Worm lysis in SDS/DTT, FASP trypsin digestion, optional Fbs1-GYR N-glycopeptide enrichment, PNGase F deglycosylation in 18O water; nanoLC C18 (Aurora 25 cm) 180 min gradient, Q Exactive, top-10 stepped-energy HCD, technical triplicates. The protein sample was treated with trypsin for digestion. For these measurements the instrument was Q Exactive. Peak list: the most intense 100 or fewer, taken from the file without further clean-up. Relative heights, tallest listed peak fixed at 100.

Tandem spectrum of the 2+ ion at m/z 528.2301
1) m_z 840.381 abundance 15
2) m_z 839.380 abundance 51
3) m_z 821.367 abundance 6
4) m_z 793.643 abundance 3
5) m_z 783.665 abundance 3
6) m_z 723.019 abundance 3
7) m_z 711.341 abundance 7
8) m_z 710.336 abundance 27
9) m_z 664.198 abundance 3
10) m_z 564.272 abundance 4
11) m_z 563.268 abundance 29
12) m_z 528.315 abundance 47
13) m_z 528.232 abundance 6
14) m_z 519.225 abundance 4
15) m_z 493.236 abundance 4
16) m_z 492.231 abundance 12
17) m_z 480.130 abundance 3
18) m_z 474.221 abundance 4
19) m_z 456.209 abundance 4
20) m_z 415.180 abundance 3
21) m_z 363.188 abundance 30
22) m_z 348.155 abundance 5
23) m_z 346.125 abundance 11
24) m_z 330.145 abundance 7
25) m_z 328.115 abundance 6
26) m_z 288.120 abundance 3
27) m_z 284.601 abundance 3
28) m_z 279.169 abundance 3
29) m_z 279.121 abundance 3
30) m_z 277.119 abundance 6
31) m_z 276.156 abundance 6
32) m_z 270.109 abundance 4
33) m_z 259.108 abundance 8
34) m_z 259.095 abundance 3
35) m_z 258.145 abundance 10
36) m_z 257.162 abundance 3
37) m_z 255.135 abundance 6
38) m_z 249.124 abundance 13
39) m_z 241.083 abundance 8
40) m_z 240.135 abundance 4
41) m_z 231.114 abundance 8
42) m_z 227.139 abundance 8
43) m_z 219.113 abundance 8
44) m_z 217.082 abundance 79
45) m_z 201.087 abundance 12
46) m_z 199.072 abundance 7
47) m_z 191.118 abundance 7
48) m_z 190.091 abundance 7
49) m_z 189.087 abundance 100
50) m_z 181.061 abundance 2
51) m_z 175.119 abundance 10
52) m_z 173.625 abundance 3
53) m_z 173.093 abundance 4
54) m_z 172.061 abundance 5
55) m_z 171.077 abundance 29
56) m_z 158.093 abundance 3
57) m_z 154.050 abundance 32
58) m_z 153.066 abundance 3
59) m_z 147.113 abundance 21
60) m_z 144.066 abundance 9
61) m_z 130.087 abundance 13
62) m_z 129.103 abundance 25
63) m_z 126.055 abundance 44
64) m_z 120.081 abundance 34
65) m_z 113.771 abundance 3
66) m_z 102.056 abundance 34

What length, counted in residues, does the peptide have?
Length: 9 residues.

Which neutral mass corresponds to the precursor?
1054.446 Da, found by subtracting 1.00728 from the m/z and multiplying the difference by 2.

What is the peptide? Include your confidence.
- SEEFAESEK: confident

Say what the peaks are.
102.056: imm. E; 120.081: imm. F; 129.103: y1-18; 130.087: y1-17; 147.113: y1; 173.093: internal AE-28; 189.087: a2; 190.091: a2 isotope; 191.118: internal FA-28; 199.072: b2-18; 201.087: internal AE; 217.082: b2; 219.113: internal FA; 241.083: internal EE-18; 249.124: internal EF-28; 258.145: y2-18; 259.095: internal EE; 259.108: internal EF-18; 270.109: internal AES-18; 276.156: y2; 277.119: internal EF; 288.120: internal AES; 328.115: b3-18; 330.145: internal EFA-18; 346.125: b3; 348.155: internal EFA; 363.188: y3; 474.221: y4-18; 492.231: y4; 493.236: y4 isotope; 519.225: precursor-18(2+); 528.232: precursor(2+); 563.268: y5; 564.272: y5 isotope; 710.336: y6; 711.341: y6 isotope; 821.367: y7-18; 839.380: y7; 840.381: y7 isotope

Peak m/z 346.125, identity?
m/z 346.125 is labelled b3, which refers to the first 3 residues (SEE), charge 1+.

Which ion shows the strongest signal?
m/z 189.087 is due to a2, that is, the first 2 residues (SE), charge 1+, minus CO.

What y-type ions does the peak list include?
y1, y2, y3, y4, y5, y6 and y7.